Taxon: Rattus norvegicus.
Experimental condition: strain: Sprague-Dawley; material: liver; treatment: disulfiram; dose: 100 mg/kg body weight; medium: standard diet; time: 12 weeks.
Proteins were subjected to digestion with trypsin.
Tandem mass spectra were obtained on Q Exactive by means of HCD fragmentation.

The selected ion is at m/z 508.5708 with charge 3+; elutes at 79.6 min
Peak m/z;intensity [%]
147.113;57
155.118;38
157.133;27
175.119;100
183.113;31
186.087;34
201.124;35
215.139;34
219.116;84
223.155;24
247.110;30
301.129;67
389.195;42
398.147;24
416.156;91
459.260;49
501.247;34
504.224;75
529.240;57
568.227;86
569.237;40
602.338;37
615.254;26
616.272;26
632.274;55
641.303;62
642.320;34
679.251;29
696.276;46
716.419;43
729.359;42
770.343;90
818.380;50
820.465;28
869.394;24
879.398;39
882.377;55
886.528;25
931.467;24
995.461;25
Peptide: LDYHISVQDM[Oxidation]MR (0.50); LDYHISVQDMM[Oxidation]R (0.50)
The fragments leave the site open.
Taxon: Rattus norvegicus | Neutral mass: 1522.691 Da
Fragment annotation (best match): y1 175.119 | int(DYH) 416.156 | y4 568.227 | y4-CH4SO 504.224 | b4 529.240 | y7 882.377 | y7-CH4SO 818.380 | y5 696.276 | y3-CH4SO 389.195 | b6 729.359 | a2 201.124 | b5 642.320 | a4 501.247 | y5-NH3 679.251 | y8 995.461 | y8-CH4SO 931.467